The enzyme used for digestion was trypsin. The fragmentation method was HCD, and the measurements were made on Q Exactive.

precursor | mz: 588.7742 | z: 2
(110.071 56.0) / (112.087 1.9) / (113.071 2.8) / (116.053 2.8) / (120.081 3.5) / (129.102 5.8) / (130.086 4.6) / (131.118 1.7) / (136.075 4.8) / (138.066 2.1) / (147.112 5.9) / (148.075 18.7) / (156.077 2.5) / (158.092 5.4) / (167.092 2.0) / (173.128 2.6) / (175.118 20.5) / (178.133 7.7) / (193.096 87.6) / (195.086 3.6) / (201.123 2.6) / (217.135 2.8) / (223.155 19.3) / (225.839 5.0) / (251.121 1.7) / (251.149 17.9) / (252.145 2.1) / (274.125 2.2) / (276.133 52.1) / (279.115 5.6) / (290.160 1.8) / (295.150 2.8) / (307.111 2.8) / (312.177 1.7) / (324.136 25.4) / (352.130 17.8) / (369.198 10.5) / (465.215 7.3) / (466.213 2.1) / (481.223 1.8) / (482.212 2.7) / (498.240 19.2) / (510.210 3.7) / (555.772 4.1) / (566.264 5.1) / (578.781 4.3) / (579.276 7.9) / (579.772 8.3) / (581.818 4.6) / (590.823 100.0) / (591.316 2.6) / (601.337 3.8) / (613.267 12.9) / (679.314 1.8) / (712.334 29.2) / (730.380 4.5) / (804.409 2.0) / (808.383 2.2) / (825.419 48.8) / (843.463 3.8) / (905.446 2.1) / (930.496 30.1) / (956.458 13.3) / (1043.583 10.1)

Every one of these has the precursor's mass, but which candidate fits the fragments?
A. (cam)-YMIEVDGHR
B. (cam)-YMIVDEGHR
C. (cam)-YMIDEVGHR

B. Looking at matched b and y ions, we get 8 for A, 11 for B and 8 for C.

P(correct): 0.85
Interpreted peaks:
- 110.071: H immonium
- 112.087: R-NH3 immonium
- 136.075: Y immonium
- 158.092: y1-NH3
- 167.092: int. GH-CO
- 175.118: y1
- 193.096: a1
- 195.086: int. GH
- 295.150: y2-NH3
- 312.177: y2
- 324.136: a2
- 352.130: b2
- 369.198: y3
- 465.215: b3
- 498.240: y4
- 579.772: precursor-H2O²⁺
- 613.267: y5
- 679.314: b5
- 712.334: y6
- 825.419: y7
- 956.458: y8